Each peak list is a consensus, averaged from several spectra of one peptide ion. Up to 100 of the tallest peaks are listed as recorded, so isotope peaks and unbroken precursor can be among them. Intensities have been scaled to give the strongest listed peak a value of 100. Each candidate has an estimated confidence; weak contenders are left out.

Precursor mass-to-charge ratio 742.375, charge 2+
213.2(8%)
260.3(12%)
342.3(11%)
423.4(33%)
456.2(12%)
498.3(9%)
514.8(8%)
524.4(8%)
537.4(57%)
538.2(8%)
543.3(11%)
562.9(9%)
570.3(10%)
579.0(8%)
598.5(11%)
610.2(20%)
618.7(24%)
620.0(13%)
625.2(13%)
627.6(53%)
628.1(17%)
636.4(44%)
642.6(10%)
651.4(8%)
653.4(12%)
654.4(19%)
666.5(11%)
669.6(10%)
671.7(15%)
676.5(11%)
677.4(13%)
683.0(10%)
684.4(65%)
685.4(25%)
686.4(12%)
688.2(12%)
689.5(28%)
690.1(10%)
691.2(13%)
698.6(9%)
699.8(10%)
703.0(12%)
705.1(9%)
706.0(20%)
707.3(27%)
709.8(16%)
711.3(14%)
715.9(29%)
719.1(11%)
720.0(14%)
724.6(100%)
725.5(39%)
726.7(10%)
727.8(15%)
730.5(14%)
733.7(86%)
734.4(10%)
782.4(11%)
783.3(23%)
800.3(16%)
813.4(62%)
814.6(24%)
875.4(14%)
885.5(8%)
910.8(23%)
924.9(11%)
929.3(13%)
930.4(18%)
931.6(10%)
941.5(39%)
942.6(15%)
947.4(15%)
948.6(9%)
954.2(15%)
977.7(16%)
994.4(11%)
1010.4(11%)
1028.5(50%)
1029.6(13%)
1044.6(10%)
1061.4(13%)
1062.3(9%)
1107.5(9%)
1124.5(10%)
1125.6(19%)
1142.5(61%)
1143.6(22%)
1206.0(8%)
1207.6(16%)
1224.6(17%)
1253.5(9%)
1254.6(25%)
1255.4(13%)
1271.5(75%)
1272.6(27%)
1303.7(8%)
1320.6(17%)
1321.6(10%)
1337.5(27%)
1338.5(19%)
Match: LVENSQEFNYLK
Conf.: 99%
Runners-up: -
Mods: none
Theoretical neutral mass: 1482.7355 Da
Bond coverage: 9 of 11
From protein: Myosin-52 (myo52, O94477)
Protein positions: 294-305
Organism: Schizosaccharomyces pombe
Stretches of unproven order: L1-V2, L11-K12
Identified fragments: 260.3 [y2], 423.4 [y3], 537.4 [y4], 684.4 [y5], 813.4 [y6], 941.5 [y7], 1028.5 [y8], 514.8 [y8(2+)], 1142.5 [y9], 1271.5 [y10], 636.4 [y10(2+)], 213.2 [b2], 342.3 [b3], 456.2 [b4], 543.3 [b5], 800.3 [b7], 947.4 [b8], 1061.4 [b9], 1224.6 [b10], 1124.5 [y9-18], 1254.6 [y10-17], 653.4 [b6-18], 782.4 [b7-18], 783.3 [b7-17], 930.4 [b8-17], 1320.6 [b11-17], 733.7 [precursor-18(2+)], 685.4 [y5 M+1], 814.6 [y6 M+1], 931.6 [b8-17 M+1], 942.6 [y7 M+1], 948.6 [b8 M+1], 1029.6 [y8 M+1], 1062.3 [b9 M+1], 1143.6 [y9 M+1], 1255.4 [y10-17 M+1], 1272.6 [y10 M+1], 1321.6 [b11-17 M+1]

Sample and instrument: The material is from Schizosaccharomyces pombe. Fragmentation mode: CID. Fragment m/z values are accurate only to about 0.5.